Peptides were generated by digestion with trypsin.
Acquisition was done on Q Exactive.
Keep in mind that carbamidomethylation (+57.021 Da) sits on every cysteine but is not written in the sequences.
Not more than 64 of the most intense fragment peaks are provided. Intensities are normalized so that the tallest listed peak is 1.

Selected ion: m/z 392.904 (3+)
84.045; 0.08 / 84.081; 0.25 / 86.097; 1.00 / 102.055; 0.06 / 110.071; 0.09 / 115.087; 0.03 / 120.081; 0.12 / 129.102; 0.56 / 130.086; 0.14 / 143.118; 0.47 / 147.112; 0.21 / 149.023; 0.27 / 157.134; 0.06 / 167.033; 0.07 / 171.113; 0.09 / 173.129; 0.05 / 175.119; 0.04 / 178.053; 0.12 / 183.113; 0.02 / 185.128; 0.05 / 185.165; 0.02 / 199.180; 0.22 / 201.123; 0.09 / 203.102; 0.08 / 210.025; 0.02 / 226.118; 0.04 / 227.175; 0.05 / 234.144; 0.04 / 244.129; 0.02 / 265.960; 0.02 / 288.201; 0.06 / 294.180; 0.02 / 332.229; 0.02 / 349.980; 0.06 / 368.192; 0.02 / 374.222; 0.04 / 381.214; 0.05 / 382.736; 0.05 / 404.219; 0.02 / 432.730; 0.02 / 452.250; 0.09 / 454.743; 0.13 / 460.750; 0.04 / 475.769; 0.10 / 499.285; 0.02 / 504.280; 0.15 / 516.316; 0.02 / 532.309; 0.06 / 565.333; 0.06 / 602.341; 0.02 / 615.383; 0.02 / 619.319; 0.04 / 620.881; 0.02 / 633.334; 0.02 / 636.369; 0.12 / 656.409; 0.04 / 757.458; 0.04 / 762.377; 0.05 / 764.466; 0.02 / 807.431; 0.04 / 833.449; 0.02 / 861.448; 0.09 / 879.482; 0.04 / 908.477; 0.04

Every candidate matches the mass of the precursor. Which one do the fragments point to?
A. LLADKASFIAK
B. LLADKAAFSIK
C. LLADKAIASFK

C, which is LLADKAIASFK. Ion types: b and y; matched: 9 for A, 9 for B and 12 for C.

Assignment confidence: 99%
Peak labels:
ion	m/z
K-NH3 immonium	84.081
L/I immonium	86.097
F immonium	120.081
y1-H2O	129.102
y1-NH3	130.086
y1	147.112
a2	199.180
b2	227.175
y2	294.180
y7-NH3(2+)	374.222
y3	381.214
y7(2+)	382.736
y4	452.250
y9(2+)	475.769
y10(2+)	532.309
y5	565.333
y6	636.369
y7	764.466
y8	879.482